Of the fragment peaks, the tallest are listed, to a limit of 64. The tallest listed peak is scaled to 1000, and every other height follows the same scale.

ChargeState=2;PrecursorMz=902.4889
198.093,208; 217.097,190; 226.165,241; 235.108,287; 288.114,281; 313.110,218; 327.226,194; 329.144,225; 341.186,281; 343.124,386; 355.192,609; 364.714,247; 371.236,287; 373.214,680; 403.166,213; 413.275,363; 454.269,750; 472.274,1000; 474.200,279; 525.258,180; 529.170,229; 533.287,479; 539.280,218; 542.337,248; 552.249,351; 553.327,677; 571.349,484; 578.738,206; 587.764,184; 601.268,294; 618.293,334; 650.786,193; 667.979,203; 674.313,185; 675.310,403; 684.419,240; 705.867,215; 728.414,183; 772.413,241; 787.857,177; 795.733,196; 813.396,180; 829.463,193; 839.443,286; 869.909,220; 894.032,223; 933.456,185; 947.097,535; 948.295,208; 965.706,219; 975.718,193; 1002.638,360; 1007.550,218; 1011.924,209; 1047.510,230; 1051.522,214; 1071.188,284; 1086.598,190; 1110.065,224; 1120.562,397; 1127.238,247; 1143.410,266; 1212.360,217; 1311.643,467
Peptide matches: {"TGTIVVIDMLIDSIDAK": 0.90}
PTMs: none
Formula: C79H138N18O27S
Mass error: -3.7 ppm
Share of listed intensity explained: 30%
Backbone bonds with an ion: 5 of 16
Observed mass: 1802.963 Da
Order not fixed by the main ion series: T1-I4, D8-D12, S13-K17
Peak annotations:
533.29 → y5
1120.56 → y10
373.21 → b4
472.27 → b5
571.35 → b6
684.42 → b7
355.19 → b4-H2O
454.27 → b5-H2O
553.33 → b6-H2O
413.28 → internal TIVV

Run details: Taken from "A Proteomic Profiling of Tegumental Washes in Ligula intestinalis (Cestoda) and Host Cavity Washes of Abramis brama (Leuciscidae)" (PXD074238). Sample details: extract: PBS wash with protease inhibitors. Enzyme: trypsin. The instrument in this experiment was timsTOF Pro.